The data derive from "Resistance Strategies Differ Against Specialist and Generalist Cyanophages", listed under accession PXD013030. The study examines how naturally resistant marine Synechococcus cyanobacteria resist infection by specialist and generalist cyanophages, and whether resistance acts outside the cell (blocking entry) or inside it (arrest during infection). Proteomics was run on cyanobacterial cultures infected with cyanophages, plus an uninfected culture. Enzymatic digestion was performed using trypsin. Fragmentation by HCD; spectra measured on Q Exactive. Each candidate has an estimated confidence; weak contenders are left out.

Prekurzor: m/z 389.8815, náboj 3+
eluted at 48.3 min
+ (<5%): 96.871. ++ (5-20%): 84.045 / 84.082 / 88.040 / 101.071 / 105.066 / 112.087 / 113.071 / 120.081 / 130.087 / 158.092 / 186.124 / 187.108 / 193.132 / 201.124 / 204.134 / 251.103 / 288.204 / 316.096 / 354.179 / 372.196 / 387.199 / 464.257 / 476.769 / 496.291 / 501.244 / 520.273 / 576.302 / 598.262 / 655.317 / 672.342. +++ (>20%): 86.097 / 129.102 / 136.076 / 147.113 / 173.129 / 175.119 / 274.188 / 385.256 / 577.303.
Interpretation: SQRPADQPLR (prob. 99%)
Modifications: none; Chemical formula: C48H82N18O16; Theoretical neutral mass: 1166.6156 Da; Precursor mass error: +6.0 ppm; Intensity explained: 33%; Bonds covered: 6 of 9
Peak labels:
* 84.045 = immonium Q-NH3
* 86.097 = immonium L/I
* 88.040 = immonium D
* 101.071 = immonium Q
* 112.087 = immonium R-NH3
* 158.092 = y1-NH3+
* 175.119 = y1+
* 193.132 = y3++
* 288.204 = y2+
* 372.196 = b3+
* 385.256 = y3+
* 476.769 = y8++
* 496.291 = y4-NH3+
* 655.317 = b6+